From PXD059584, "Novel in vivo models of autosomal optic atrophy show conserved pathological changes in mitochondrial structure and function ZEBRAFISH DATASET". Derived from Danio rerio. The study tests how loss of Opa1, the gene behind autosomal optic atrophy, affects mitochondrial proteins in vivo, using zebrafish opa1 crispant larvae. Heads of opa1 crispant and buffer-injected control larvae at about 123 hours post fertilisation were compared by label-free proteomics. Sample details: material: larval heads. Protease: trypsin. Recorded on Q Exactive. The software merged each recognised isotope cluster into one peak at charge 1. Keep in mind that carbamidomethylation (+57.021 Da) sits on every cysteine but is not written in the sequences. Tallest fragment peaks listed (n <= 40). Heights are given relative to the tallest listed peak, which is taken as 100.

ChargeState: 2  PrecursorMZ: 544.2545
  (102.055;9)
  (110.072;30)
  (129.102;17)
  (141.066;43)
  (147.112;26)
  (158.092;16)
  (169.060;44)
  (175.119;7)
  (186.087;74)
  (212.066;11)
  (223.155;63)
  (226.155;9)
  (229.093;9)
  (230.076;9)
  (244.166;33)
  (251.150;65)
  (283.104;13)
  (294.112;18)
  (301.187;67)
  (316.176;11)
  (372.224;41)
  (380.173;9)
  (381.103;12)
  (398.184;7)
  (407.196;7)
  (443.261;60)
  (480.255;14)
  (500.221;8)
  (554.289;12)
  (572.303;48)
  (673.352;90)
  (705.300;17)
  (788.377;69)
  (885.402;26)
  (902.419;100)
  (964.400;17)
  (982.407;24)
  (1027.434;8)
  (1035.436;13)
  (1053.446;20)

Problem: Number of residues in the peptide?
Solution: 11 amino acid residues.

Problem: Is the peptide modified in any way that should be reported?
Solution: No, none to report.

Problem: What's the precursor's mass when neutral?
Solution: 1086.494 Da, calculated as (m/z − 1.00728) × 2.

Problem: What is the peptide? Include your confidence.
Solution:
1. ANNDTEAAGPK [very strong]

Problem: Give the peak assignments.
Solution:
902.419,y9
673.352,y7
186.087,b2
788.377,y8
301.187,y3
443.261,y5
572.303,y6
169.060,b2-NH3
372.224,y4
244.166,y2
885.402,y9-NH3
147.112,y1
129.102,y1-H2O
158.092,a2
283.104,b3-NH3
554.289,y6-H2O
102.055,imm. E
229.093,int(NN)
226.155,y2-H2O
230.076,int(ND)
500.221,y10-NH3^2

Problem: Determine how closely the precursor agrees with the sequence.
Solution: m/z (calc) = 544.2544; error = +0.3 ppm.

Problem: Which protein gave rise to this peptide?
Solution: Non-histone chromosomal protein HMG-14A-like (hmgn1a, A0A0R4IWN8), residues 7 to 17.

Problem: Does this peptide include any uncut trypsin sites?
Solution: There are none.